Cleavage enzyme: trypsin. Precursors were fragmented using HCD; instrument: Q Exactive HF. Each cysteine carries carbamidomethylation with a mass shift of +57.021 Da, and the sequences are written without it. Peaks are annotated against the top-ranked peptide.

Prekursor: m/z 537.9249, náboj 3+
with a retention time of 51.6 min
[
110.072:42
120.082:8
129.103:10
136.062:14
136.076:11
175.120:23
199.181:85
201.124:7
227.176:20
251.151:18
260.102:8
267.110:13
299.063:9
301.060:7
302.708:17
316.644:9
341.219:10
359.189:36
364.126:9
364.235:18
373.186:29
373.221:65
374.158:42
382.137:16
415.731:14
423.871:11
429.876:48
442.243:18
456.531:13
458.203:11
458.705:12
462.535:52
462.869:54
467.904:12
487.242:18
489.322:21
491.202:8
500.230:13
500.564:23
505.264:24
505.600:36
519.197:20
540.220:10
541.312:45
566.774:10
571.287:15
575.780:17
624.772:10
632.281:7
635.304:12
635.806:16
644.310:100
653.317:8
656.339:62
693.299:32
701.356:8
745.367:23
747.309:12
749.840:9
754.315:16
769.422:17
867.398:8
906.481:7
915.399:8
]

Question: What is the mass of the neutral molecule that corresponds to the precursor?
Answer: A neutral mass of 1610.753 Da follows from (m/z − 1.00728) × 3.

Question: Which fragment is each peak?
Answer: 175.120 (y1), 373.221 (y3), 540.220 (y4), 754.315 (y6), 867.398 (y7), 624.772 (y10²⁺), 693.299 (y11²⁺), 462.535 (y11³⁺), 749.840 (y12²⁺), 500.230 (y12³⁺), 227.176 (b2), 364.235 (b3), 745.367 (b6), 373.186 (b6²⁺), 487.242 (b8²⁺), 442.243 (y4-H3PO4), 541.312 (y5-H3PO4), 656.339 (y6-H3PO4), 769.422 (y7-H3PO4), 906.481 (y8-H3PO4), 575.780 (y10-H3PO4²⁺), 644.310 (y11-H3PO4²⁺), 571.287 (b10-H3PO4²⁺), 199.181 (a2), 505.264 (precursor-H3PO4³⁺), 251.151 (int(LH)), 267.110 (int(HE)), 364.126 (int(VS[+79.9663]P)), 382.137 (int(HED)), 519.197 (int(HEDH)), 110.072 (H immonium), 462.869 (y11³⁺ iso1), 500.564 (y12³⁺ iso1), 505.600 (precursor-H3PO4³⁺ iso1)

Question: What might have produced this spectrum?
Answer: LLHEDHLDVS[+79.9663]PTR
Certainty: high, 99%
Close rivals: n/a